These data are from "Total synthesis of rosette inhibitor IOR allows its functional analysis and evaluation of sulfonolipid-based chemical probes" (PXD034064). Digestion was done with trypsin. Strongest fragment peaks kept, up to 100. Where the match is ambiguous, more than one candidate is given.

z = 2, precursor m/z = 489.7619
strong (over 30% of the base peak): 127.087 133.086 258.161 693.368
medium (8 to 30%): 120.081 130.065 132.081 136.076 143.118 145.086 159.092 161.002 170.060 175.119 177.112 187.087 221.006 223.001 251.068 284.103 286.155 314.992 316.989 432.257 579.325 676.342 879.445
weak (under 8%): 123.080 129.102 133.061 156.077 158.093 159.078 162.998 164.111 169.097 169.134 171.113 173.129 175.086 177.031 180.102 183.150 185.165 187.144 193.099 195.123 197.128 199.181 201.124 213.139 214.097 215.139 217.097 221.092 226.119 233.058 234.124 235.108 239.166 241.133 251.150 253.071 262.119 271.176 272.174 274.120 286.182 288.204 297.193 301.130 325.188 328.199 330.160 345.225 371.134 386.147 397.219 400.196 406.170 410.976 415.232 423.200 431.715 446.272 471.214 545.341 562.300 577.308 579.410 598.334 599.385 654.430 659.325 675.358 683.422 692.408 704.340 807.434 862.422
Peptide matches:
* VWNFSGLR | firm
Elemental formula: C46H67N13O11; Theoretical neutral mass: 977.5083 Da; Precursor mass error: +1.0 ppm; Backbone bonds with an ion: 7 of 7; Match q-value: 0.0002; Residues whose order the peaks leave open: none
Marked peaks:
ion	m/z
imm F	120.081
int. GL-CO	143.118
y1-NH3	158.093
imm W	159.092
int. GL	171.113
y1	175.119
int. FS-H2O	217.097
int. NF-CO	234.124
int. FS	235.108
a2	258.161
int. NF	262.119
y2-NH3	271.176
b2	286.155
y2	288.204
int. WN	301.130
y3-NH3	328.199
y3	345.225
b3	400.196
int. NFSG	406.170
y4-NH3	415.232
y7-NH3++	431.715
y4	432.257
y5-NH3	562.300
y5	579.325
y6-H2O	675.358
y6-NH3	676.342
y6	693.368
y7-NH3	862.422
y7	879.445